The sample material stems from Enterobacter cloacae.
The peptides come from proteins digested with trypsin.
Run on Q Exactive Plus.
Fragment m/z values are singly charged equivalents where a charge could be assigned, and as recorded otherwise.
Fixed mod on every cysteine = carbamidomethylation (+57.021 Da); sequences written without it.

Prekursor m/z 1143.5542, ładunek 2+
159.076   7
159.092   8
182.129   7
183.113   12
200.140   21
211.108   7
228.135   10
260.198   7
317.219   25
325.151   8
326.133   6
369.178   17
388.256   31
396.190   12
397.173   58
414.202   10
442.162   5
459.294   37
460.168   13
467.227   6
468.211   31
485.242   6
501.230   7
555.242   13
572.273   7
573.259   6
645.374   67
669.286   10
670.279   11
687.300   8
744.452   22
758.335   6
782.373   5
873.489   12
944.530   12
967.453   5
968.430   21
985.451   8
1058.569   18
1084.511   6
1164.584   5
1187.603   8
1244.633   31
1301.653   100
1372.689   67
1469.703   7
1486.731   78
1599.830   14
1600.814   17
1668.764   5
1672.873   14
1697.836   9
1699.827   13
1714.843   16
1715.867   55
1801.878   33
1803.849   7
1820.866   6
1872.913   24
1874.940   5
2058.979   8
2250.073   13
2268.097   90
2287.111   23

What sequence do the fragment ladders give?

At charge 2+, a precursor m/z of 1143.5542 gives a neutral mass of 2285.094 Da.

y series read C-terminus first; origin at water plus a proton (19.018):
y2 260.198: +241.180 = a gap, perhaps K + L/I
y3 317.219: +57.021 = G
y4 388.256: +71.037 = A
y5 459.294: +71.038 = A
y6 645.374: +186.080 = W
y7 744.452: +99.078 = V
y8 873.489: +129.037 = E
y9 944.530: +71.041 = A
y10 1058.569: +114.039 = N
y11 1187.603: +129.034 = E
y12 1244.633: +57.030 = G
y13 1301.653: +57.020 = G
y14 1372.689: +71.036 = A
y15 1486.731: +114.042 = N
y16 1599.830: +113.099 = L/I
y17 1714.843: +115.013 = D
y18 1801.878: +87.035 = S
y19 1872.913: +71.035 = A
y(n) 2058.979: +186.066 = a gap, perhaps W, or A + D, or E + G
The whole peptide (MH+) lies 227.12 above the last y ion, matching a gap, perhaps A + R, or L/I + N, or Q + V

b series read N-terminus first; origin at a proton (1.007):
b2 228.135: +227.128 = a gap, perhaps A + R, or L/I + N, or Q + V
b(n) 414.202: +186.067 = a gap, perhaps W, or A + D, or E + G
b(n) 485.242: +71.040 = A
b(n) 572.273: +87.031 = S
b(n) 687.300: +115.027 = D
b(n) 985.451: +298.151 = an unresolved gap

From these steps alone: {227.128}{186.067}ASDLNAGGENAEVWAAG{241.180}. L is written for L/I.

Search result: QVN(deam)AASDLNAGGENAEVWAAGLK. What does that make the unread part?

227.128 Da is QV, whose residues add up to 227.127.
186.067 Da is N(deam)A, whose residues add up to 186.064.
241.180 Da is LK, whose residues add up to 241.179.
Calculated mass 2285.092 Da; observed 2285.094 Da.

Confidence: firm
Annotation: y13 1301.653; y15 1486.731; y14 1372.689; y6 645.374; b4-NH3 397.173; y5 459.294; y18 1801.878; y4 388.256; y12 1244.633; b5-NH3 468.211; y3 317.219; y19 1872.913; y7 744.452; b10-NH3 968.430; a2 200.140; y10 1058.569; y17 1714.843; y16 1599.830; b6-NH3 555.242; y8 873.489; y9 944.530; b4-H2O 396.190; b7-NH3 670.279; b2 228.135; b7-H2O 669.286; b4 414.202; y17-NH3 1697.836; b10 985.451; b3-H2O 325.151; y21 2058.979; b7 687.300; y11 1187.603; Imm-W 159.092; b2-NH3 211.108; int. AS 159.076; b6 572.273; y2 260.198; y15-NH3 1469.703; b3-NH3 326.133; b5-H2O 467.227; b5 485.242; b8-H2O 782.373; b10-H2O 967.453